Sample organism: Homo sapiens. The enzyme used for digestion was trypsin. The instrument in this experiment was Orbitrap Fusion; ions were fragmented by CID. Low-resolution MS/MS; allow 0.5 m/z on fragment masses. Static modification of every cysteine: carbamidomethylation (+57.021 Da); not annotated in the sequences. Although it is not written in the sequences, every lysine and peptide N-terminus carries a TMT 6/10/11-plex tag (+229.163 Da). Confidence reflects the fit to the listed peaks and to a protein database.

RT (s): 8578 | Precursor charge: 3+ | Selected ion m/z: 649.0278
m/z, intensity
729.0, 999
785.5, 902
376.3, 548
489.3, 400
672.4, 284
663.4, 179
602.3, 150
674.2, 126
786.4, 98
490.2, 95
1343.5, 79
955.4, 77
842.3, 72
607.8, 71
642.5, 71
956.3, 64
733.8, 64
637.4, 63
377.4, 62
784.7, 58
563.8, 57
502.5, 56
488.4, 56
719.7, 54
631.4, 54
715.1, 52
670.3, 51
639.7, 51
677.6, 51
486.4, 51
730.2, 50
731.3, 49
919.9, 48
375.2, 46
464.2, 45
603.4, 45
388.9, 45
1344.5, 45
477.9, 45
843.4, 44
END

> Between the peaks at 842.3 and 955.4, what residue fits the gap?
Here the gap is 113.1, a match for leucine or isoleucine (L/I) with its residue mass of 113.1.

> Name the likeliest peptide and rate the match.
EEWPALGDSEILK (firm)

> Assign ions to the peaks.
[(376.3, "y1"), (377.4, "y1 iso1"), (489.3, "y2"), (490.2, "y2 iso1"), (602.3, "y3"), (603.4, "y3 iso1"), (607.8, "b9++"), (663.4, "b10-H2O++"), (672.4, "b10++"), (674.2, "b3"), (719.7, "b11-H2O++"), (729.0, "b11++"), (785.5, "b12++"), (842.3, "b5"), (843.4, "b5 iso1"), (955.4, "b6"), (1343.5, "b10"), (1344.5, "b10 iso1")]

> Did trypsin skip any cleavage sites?
No missed sites.

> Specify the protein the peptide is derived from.
Dystrophin (DMD, P11532), residues 1073 to 1085.

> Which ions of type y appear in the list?
y1, y2 and y3.

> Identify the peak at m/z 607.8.
The identity of the m/z 607.8 peak is b9++: the first 9 residues (EEWPALGDS), charge 2+.